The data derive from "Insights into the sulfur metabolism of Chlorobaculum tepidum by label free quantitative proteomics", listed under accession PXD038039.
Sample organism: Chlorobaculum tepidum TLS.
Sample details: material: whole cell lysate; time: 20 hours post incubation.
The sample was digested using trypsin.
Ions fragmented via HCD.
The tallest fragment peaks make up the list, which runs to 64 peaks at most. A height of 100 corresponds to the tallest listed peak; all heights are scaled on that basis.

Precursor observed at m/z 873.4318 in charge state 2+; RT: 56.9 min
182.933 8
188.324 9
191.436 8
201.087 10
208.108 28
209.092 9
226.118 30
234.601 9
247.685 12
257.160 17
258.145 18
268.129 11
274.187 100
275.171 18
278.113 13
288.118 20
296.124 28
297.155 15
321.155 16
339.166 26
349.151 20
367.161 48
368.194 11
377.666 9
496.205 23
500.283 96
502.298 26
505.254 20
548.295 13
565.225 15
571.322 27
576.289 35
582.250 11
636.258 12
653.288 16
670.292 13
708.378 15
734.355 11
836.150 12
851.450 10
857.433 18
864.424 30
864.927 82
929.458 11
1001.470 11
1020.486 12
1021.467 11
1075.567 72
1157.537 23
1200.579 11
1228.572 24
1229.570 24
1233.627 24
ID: QPSAESAPQAAHAPQQK [high, 90%]
Molecular formula: C73H116N24O26; Precursor error: -0.1 ppm; Explained intensity: 58%; Backbone bonds with an ion: 7 of 16; Species: Chlorobaculum tepidum; Precursor neutral mass: 1744.849 Da
Assigned peaks:
182.933 8 ?
188.324 9 ?
191.436 8 ?
201.087 10 AE internal
208.108 28 b2-H2O
209.092 9 b2-NH3
226.118 30 b2
234.601 9 ?
247.685 12 ?
257.160 17 y2-H2O
258.145 18 y2-NH3
268.129 11 ?
274.187 100 ?
275.171 18 y2
278.113 13 ?
288.118 20 SAE internal
296.124 28 b3-NH3
297.155 15 APQ internal
321.155 16 ?
339.166 26 ?
349.151 20 ?
367.161 48 b4-NH3
368.194 11 APQA internal
377.666 9 ?
496.205 23 b5-NH3
500.283 96 y4
502.298 26 ?
505.254 20 PQAAH internal
548.295 13 ?
565.225 15 ?
571.322 27 y5
576.289 35 PQAAHA internal
582.250 11 b6-H2O
636.258 12 ?
653.288 16 b7-H2O
670.292 13 ?
708.378 15 y6
734.355 11 ?
836.150 12 ?
851.450 10 ?
857.433 18 ?
864.424 30 prec-H2O 2+
864.927 82 ?
929.458 11 ?
1001.470 11 ?
1020.486 12 ?
1021.467 11 b11-NH3
1075.567 72 y10
1157.537 23 b12-H2O
1200.579 11 ?
1228.572 24 b13-H2O
1229.570 24 b13-H2O isotope
1233.627 24 y12